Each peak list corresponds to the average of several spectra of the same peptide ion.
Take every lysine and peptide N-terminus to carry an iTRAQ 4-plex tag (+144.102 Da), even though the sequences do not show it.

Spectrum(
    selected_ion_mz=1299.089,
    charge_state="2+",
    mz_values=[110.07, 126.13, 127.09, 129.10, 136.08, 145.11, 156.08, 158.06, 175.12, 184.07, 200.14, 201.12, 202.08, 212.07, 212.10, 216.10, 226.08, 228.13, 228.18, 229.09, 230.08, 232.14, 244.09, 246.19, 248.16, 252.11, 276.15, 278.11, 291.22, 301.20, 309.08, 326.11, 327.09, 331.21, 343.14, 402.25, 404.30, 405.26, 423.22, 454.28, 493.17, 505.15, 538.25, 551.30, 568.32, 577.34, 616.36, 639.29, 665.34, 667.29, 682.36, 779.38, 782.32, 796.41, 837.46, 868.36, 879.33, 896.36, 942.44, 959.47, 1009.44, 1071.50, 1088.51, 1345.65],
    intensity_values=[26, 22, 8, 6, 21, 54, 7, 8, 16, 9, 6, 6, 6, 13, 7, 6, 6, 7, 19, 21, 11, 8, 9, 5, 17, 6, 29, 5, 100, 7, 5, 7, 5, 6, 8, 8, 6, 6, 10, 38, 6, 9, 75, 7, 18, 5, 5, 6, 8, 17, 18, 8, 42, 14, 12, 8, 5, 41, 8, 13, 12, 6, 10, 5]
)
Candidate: MFDEDNLQDGSIEYNNNYK, probability 99%
Chemical formula: C106[13C]6H165N27[15N]2O40S; Intensity explained: 73%; Bond coverage: 15 of 18; Residues whose order the peaks leave open: Q8-D9, G10-I12
Peak labels: 136.08: imm. Y; 145.11: tag ion; 200.14: int NL-CO; 201.12: int SI; 202.08: int DN-CO; 216.10: int QD-CO; 228.13: int NL; 229.09: int NN; 230.08: int DN; 244.09: int QD; 248.16: a1; 276.15: b1; 278.11: int YN; 291.22: y1; 343.14: int NNN; 423.22: b2; 454.28: y2; 538.25: b3; 551.30: y3-NH3; 568.32: y3; 639.29: a4; 665.34: y4-NH3; 667.29: b4; 682.36: y4; 779.38: y5-NH3; 782.32: b5; 796.41: y5; 868.36: a6; 879.33: b6-NH3; 896.36: b6; 942.44: y6-NH3; 959.47: y6; 1009.44: b7; 1071.50: y7-NH3; 1088.51: y7; 1345.65: y10

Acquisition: The sample was sourced from Plasmodium falciparum. Tandem mass spectra were obtained by HCD.